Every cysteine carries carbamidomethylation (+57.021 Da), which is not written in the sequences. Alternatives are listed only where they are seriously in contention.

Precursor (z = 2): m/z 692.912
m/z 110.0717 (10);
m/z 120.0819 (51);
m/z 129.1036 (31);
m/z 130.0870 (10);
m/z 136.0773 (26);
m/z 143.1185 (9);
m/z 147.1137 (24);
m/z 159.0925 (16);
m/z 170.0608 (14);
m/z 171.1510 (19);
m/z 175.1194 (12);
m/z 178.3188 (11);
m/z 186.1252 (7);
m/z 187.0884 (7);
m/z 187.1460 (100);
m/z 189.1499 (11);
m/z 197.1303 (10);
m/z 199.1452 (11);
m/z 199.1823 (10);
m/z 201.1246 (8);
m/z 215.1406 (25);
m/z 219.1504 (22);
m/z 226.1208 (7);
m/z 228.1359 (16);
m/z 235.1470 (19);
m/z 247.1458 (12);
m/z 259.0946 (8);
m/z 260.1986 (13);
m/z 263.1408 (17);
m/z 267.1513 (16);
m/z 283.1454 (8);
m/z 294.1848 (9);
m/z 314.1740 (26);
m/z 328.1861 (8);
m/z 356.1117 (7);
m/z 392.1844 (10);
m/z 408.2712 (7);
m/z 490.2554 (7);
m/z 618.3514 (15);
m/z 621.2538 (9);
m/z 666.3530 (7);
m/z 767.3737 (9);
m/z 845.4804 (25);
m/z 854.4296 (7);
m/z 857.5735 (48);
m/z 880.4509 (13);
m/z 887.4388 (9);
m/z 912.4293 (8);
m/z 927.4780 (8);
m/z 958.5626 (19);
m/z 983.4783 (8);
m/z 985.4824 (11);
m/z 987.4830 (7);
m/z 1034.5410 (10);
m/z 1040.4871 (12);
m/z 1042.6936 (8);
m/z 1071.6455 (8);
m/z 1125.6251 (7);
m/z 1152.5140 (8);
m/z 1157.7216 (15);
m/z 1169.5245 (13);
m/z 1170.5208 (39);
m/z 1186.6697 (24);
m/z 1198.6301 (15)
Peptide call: VVDLINIKDDLK
Confidence in the match: 0.99
Molecular formula: C62H109N15O20
Monoisotopic mass: 1383.7973 Da
Precursor neutral mass: 1383.809 Da
What each peak is:
- y1, 147.1137
- y2, 260.1986
- y4, 490.2554
- y5, 618.3514
- y7, 845.4804
- y8, 958.5626
- y9, 1071.6455
- y10, 1186.6697
- b2, 199.1452
- b3, 314.1740
- b10, 1125.6251
- y1-H2O, 129.1036
- y1-NH3, 130.0870
- a2, 171.1510
- internal-VDL, 328.1861

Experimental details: Proteolysis: trypsin. MS instrument: Orbitrap Fusion Lumos | fragmentation: HCD.